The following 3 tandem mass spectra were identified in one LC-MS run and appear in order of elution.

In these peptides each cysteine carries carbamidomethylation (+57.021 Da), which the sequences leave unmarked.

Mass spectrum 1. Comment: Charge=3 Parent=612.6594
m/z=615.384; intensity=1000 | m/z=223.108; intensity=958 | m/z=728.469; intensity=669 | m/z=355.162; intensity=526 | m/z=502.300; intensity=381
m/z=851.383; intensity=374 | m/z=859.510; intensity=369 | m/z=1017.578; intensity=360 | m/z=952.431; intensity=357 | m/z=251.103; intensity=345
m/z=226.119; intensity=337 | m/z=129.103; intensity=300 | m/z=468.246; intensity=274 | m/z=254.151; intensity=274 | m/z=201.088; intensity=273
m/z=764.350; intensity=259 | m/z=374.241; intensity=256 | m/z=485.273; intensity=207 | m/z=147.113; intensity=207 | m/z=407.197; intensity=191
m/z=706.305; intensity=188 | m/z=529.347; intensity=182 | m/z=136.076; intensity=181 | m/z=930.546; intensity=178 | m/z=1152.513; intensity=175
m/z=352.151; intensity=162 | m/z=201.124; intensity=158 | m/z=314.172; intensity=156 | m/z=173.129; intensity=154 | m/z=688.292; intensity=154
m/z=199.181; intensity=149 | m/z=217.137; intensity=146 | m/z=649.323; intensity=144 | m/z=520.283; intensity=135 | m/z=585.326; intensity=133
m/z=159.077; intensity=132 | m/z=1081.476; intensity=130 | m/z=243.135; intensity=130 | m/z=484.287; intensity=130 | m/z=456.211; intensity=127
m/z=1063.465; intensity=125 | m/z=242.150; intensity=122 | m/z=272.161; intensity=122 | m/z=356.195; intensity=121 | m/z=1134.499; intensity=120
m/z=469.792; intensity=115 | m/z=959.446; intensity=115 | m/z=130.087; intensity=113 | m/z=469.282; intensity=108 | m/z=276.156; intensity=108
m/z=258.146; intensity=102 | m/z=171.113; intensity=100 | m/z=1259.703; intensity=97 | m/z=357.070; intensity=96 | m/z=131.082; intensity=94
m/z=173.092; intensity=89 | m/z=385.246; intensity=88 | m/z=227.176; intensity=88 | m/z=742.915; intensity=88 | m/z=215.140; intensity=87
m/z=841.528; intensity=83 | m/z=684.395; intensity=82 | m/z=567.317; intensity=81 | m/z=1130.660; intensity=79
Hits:
  SYTPQEISAMILQNLK 99%
Formula: C81H134N20O26S | Mass error: +3.5 ppm | Residues the ladder does not order: S1-Y2, P4-Q5, N14-L15
Assigned peaks:
m/z=615.384; intensity=1000; label=y5 | m/z=223.108; intensity=958; label=a2 | m/z=728.469; intensity=669; label=y6 | m/z=355.162; intensity=526; label=internal PQE | m/z=502.300; intensity=381; label=y4
m/z=851.383; intensity=374; label=n/a | m/z=859.510; intensity=369; label=y7 | m/z=1017.578; intensity=360; label=y9 | m/z=952.431; intensity=357; label=n/a | m/z=251.103; intensity=345; label=b2
m/z=226.119; intensity=337; label=internal PQ | m/z=129.103; intensity=300; label=y1-H2O | m/z=468.246; intensity=274; label=internal PQEI | m/z=254.151; intensity=274; label=internal ISA-H2O | m/z=201.088; intensity=273; label=n/a
m/z=764.350; intensity=259; label=n/a | m/z=374.241; intensity=256; label=y3 | m/z=485.273; intensity=207; label=y4-NH3 | m/z=147.113; intensity=207; label=y1 | m/z=407.197; intensity=191; label=n/a
m/z=706.305; intensity=188; label=b6 | m/z=529.347; intensity=182; label=n/a | m/z=136.076; intensity=181; label=Y immonium | m/z=930.546; intensity=178; label=y8 | m/z=1152.513; intensity=175; label=n/a
m/z=352.151; intensity=162; label=b3 | m/z=201.124; intensity=158; label=internal IS | m/z=314.172; intensity=156; label=n/a | m/z=173.129; intensity=154; label=internal IS-CO | m/z=688.292; intensity=154; label=b6-H2O
m/z=199.181; intensity=149; label=internal IL-CO | m/z=217.137; intensity=146; label=n/a | m/z=649.323; intensity=144; label=n/a | m/z=520.283; intensity=135; label=n/a | m/z=585.326; intensity=133; label=n/a
m/z=159.077; intensity=132; label=internal SA | m/z=1081.476; intensity=130; label=n/a | m/z=243.135; intensity=130; label=internal EI | m/z=484.287; intensity=130; label=y4-H2O | m/z=456.211; intensity=127; label=internal TPQE
m/z=1063.465; intensity=125; label=n/a | m/z=242.150; intensity=122; label=internal LQ | m/z=272.161; intensity=122; label=internal ISA | m/z=356.195; intensity=121; label=internal LQN | m/z=1134.499; intensity=120; label=n/a
m/z=469.792; intensity=115; label=n/a | m/z=959.446; intensity=115; label=b9-H2O | m/z=130.087; intensity=113; label=y1-NH3 | m/z=469.282; intensity=108; label=internal ILQN | m/z=276.156; intensity=108; label=n/a
m/z=258.146; intensity=102; label=n/a | m/z=171.113; intensity=100; label=n/a | m/z=1259.703; intensity=97; label=y11 | m/z=357.070; intensity=96; label=n/a | m/z=131.082; intensity=94; label=internal SA-CO
m/z=173.092; intensity=89; label=n/a | m/z=385.246; intensity=88; label=n/a | m/z=227.176; intensity=88; label=internal IL | m/z=742.915; intensity=88; label=y13^2 | m/z=215.140; intensity=87; label=internal EI-CO
m/z=841.528; intensity=83; label=n/a | m/z=684.395; intensity=82; label=n/a | m/z=567.317; intensity=81; label=n/a | m/z=1130.660; intensity=79; label=y10

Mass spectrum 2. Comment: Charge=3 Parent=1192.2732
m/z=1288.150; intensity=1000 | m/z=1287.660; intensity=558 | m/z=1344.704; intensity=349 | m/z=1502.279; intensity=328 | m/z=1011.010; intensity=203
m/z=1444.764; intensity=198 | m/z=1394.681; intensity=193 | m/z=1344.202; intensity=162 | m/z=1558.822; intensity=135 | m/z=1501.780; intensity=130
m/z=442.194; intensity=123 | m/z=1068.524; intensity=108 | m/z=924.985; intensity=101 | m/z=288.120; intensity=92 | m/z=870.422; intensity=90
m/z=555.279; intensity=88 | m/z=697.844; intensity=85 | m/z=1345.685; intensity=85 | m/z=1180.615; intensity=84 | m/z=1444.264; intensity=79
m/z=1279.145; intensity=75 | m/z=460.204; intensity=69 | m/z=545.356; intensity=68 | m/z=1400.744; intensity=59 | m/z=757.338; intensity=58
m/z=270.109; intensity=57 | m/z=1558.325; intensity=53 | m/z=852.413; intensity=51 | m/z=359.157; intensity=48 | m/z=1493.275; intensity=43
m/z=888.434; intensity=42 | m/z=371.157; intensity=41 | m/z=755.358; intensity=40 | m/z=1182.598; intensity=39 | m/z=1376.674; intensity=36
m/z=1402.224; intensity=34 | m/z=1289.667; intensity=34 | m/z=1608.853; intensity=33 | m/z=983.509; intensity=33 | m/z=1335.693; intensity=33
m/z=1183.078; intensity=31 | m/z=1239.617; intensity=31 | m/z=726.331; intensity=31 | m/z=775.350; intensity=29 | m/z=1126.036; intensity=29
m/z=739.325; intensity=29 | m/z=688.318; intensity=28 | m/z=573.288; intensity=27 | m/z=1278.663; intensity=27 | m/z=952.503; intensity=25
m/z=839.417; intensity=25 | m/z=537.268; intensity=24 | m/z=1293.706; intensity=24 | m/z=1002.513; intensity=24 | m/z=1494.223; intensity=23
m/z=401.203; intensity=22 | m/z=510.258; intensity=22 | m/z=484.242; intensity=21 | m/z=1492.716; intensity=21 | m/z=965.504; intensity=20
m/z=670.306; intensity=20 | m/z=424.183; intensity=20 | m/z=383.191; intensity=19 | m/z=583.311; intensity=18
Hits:
  ATDATIDSLLPLLDDGDILIDGGNTNYQDTIRR 99%
Formula: C152H248N42O57 | Mass error: +5.0 ppm | Residues the ladder does not order: A1-D3, P11-L13, G16-D17, G22-D29, T30-R33
Assigned peaks:
m/z=1288.150; intensity=1000; label=n/a | m/z=1287.660; intensity=558; label=y23^2 | m/z=1344.704; intensity=349; label=y24^2 13C | m/z=1502.279; intensity=328; label=y27^2 13C | m/z=1011.010; intensity=203; label=y18^2
m/z=1444.764; intensity=198; label=y26^2 13C | m/z=1394.681; intensity=193; label=y12 | m/z=1344.202; intensity=162; label=y24^2 | m/z=1558.822; intensity=135; label=y28^2 13C | m/z=1501.780; intensity=130; label=y27^2
m/z=442.194; intensity=123; label=b5-H2O | m/z=1068.524; intensity=108; label=y19^2 | m/z=924.985; intensity=101; label=y16^2 | m/z=288.120; intensity=92; label=b3 | m/z=870.422; intensity=90; label=b9-H2O
m/z=555.279; intensity=88; label=b6-H2O | m/z=697.844; intensity=85; label=y12^2 | m/z=1345.685; intensity=85; label=n/a | m/z=1180.615; intensity=84; label=n/a | m/z=1444.264; intensity=79; label=y26^2
m/z=1279.145; intensity=75; label=y23-NH3^2 | m/z=460.204; intensity=69; label=b5 | m/z=545.356; intensity=68; label=y4 | m/z=1400.744; intensity=59; label=y25^2 | m/z=757.338; intensity=58; label=b8-H2O
m/z=270.109; intensity=57; label=b3-H2O | m/z=1558.325; intensity=53; label=y28^2 | m/z=852.413; intensity=51; label=n/a | m/z=359.157; intensity=48; label=b4 | m/z=1493.275; intensity=43; label=n/a
m/z=888.434; intensity=42; label=b9 | m/z=371.157; intensity=41; label=n/a | m/z=755.358; intensity=40; label=y13^2 | m/z=1182.598; intensity=39; label=n/a | m/z=1376.674; intensity=36; label=y12-H2O
m/z=1402.224; intensity=34; label=n/a | m/z=1289.667; intensity=34; label=n/a | m/z=1608.853; intensity=33; label=n/a | m/z=983.509; intensity=33; label=b10-H2O | m/z=1335.693; intensity=33; label=y24-NH3^2
m/z=1183.078; intensity=31; label=n/a | m/z=1239.617; intensity=31; label=n/a | m/z=726.331; intensity=31; label=n/a | m/z=775.350; intensity=29; label=b8 | m/z=1126.036; intensity=29; label=y20^2
m/z=739.325; intensity=29; label=n/a | m/z=688.318; intensity=28; label=b7 | m/z=573.288; intensity=27; label=b6 | m/z=1278.663; intensity=27; label=n/a | m/z=952.503; intensity=25; label=n/a
m/z=839.417; intensity=25; label=n/a | m/z=537.268; intensity=24; label=n/a | m/z=1293.706; intensity=24; label=n/a | m/z=1002.513; intensity=24; label=n/a | m/z=1494.223; intensity=23; label=n/a
m/z=401.203; intensity=22; label=internal DATI | m/z=510.258; intensity=22; label=n/a | m/z=484.242; intensity=21; label=n/a | m/z=1492.716; intensity=21; label=n/a | m/z=965.504; intensity=20; label=n/a
m/z=670.306; intensity=20; label=b7-H2O | m/z=424.183; intensity=20; label=n/a | m/z=383.191; intensity=19; label=n/a | m/z=583.311; intensity=18; label=n/a

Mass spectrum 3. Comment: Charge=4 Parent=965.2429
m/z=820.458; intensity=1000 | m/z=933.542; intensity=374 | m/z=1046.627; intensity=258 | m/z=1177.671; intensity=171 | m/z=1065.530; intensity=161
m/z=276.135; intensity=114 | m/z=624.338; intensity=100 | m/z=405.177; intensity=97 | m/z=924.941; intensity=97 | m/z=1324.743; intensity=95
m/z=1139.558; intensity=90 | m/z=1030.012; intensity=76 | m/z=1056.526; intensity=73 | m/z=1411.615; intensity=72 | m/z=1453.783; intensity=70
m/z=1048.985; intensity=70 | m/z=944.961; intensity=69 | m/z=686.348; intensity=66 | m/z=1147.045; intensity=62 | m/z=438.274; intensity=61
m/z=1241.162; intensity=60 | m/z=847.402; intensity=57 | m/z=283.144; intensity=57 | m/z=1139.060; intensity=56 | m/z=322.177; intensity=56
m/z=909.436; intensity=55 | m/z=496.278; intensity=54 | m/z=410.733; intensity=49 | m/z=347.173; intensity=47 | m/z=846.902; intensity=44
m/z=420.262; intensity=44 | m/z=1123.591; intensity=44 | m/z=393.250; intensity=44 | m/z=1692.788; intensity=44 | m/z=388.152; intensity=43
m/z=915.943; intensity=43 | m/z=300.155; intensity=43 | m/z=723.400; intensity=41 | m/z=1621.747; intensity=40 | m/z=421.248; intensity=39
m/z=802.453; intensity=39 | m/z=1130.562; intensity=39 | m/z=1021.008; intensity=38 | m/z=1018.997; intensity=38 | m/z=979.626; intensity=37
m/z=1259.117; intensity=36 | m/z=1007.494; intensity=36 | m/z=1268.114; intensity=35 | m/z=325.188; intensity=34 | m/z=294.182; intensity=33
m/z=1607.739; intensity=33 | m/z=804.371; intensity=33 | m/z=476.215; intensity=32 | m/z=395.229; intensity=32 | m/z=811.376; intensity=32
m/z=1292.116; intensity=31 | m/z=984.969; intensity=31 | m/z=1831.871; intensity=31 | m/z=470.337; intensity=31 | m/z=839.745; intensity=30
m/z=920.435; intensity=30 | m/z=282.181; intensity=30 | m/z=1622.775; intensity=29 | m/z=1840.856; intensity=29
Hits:
  QLPVPMMNIVNGGSHSDAPIAFQEFMILPVGATTFK 90%
Formula: C175H273N43O49S3 | Mass error: +1.8 ppm | Residues the ladder does not order: Q1-V4, P5-A18, P19-I20, G31-A32, F35-K36
Assigned peaks:
m/z=820.458; intensity=1000; label=y8 | m/z=933.542; intensity=374; label=y9 | m/z=1046.627; intensity=258; label=y10 | m/z=1177.671; intensity=171; label=y11 | m/z=1065.530; intensity=161; label=b21^2
m/z=276.135; intensity=114; label=internal FQ | m/z=624.338; intensity=100; label=y6 | m/z=405.177; intensity=97; label=internal FQE | m/z=924.941; intensity=97; label=b18^2 | m/z=1324.743; intensity=95; label=y12
m/z=1139.558; intensity=90; label=b22^2 13C | m/z=1030.012; intensity=76; label=b20^2 | m/z=1056.526; intensity=73; label=b21-H2O^2 | m/z=1411.615; intensity=72; label=n/a | m/z=1453.783; intensity=70; label=y13
m/z=1048.985; intensity=70; label=n/a | m/z=944.961; intensity=69; label=n/a | m/z=686.348; intensity=66; label=internal PIAFQE | m/z=1147.045; intensity=62; label=n/a | m/z=438.274; intensity=61; label=b4
m/z=1241.162; intensity=60; label=n/a | m/z=847.402; intensity=57; label=n/a | m/z=283.144; intensity=57; label=n/a | m/z=1139.060; intensity=56; label=b22^2 | m/z=322.177; intensity=56; label=b3-NH3
m/z=909.436; intensity=55; label=n/a | m/z=496.278; intensity=54; label=y4 | m/z=410.733; intensity=49; label=y8^2 | m/z=347.173; intensity=47; label=internal AFQ | m/z=846.902; intensity=44; label=n/a
m/z=420.262; intensity=44; label=b4-H2O | m/z=1123.591; intensity=44; label=n/a | m/z=393.250; intensity=44; label=n/a | m/z=1692.788; intensity=44; label=n/a | m/z=388.152; intensity=43; label=n/a
m/z=915.943; intensity=43; label=b18-H2O^2 | m/z=300.155; intensity=43; label=n/a | m/z=723.400; intensity=41; label=y7 | m/z=1621.747; intensity=40; label=n/a | m/z=421.248; intensity=39; label=b4-NH3
m/z=802.453; intensity=39; label=y8-H2O | m/z=1130.562; intensity=39; label=b22-NH3^2 | m/z=1021.008; intensity=38; label=b20-H2O^2 | m/z=1018.997; intensity=38; label=n/a | m/z=979.626; intensity=37; label=n/a
m/z=1259.117; intensity=36; label=n/a | m/z=1007.494; intensity=36; label=n/a | m/z=1268.114; intensity=35; label=n/a | m/z=325.188; intensity=34; label=internal PVGA | m/z=294.182; intensity=33; label=y2
m/z=1607.739; intensity=33; label=n/a | m/z=804.371; intensity=33; label=n/a | m/z=476.215; intensity=32; label=internal AFQE | m/z=395.229; intensity=32; label=y3 | m/z=811.376; intensity=32; label=n/a
m/z=1292.116; intensity=31; label=n/a | m/z=984.969; intensity=31; label=n/a | m/z=1831.871; intensity=31; label=n/a | m/z=470.337; intensity=31; label=n/a | m/z=839.745; intensity=30; label=n/a
m/z=920.435; intensity=30; label=n/a | m/z=282.181; intensity=30; label=internal API | m/z=1622.775; intensity=29; label=n/a | m/z=1840.856; intensity=29; label=n/a

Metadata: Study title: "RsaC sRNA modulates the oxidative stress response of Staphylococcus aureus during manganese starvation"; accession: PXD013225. The sample material stems from Staphylococcus aureus. Experimental condition: material: cytoplasmic proteins; method: label-free nanoLC-MS/MS. Cleaved with trypsin.